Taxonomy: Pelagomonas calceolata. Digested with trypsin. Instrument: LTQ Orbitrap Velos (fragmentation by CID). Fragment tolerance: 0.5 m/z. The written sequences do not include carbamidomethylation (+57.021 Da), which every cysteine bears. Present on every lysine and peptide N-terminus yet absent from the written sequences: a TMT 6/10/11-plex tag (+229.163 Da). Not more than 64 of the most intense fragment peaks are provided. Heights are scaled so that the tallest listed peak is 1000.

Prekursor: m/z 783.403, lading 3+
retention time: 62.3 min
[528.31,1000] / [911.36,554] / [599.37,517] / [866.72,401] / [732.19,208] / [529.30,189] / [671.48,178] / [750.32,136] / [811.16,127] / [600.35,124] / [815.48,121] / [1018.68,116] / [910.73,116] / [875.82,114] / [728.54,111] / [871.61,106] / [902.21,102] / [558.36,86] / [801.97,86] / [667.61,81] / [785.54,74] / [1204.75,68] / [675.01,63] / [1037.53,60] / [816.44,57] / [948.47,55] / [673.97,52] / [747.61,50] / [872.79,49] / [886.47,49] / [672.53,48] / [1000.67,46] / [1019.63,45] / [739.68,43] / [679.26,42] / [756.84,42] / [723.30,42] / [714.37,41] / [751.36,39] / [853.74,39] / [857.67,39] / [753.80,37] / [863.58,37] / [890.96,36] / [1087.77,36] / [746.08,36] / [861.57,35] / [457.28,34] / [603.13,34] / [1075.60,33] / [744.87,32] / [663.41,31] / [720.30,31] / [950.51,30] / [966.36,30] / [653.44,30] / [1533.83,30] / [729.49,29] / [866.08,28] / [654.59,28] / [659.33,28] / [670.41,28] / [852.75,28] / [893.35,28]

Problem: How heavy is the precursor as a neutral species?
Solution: Evaluating 3 × (m/z − 1.00728) gives 2347.187 Da.

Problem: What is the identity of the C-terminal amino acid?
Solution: Arginine, R.

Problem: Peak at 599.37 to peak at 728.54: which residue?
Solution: The two peaks differ by 129.17; this matches glutamate (E), residue mass 129.04.

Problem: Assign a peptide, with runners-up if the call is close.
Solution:
1) NLTLLSFGEEEASEAPQQR 0.99

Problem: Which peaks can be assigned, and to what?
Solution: y4+ at 528.31; y5+ at 599.37; y6+ at 728.54; y7+ at 815.48; y8+ at 886.47; b2+ at 457.28; b3+ at 558.36; b4+ at 671.48; b6+ at 871.61; b7+ at 1018.68; b8+ at 1075.60; b9+ at 1204.75; b10++ at 667.61; b11++ at 732.19; b12+ at 1533.83; b13++ at 811.16; b14++ at 875.82; b15++ at 911.36; b18++ at 1087.77; b4-H2O+ at 653.44; b7-H2O+ at 1000.67; b13-H2O++ at 801.97; b14-H2O++ at 866.72; b15-H2O++ at 902.21; b16-H2O++ at 950.51; y4+ iso1 at 529.30; y5+ iso1 at 600.35; b4+ iso1 at 672.53; y6+ iso1 at 729.49; y7+ iso1 at 816.44; b6+ iso1 at 872.79; b7+ iso1 at 1019.63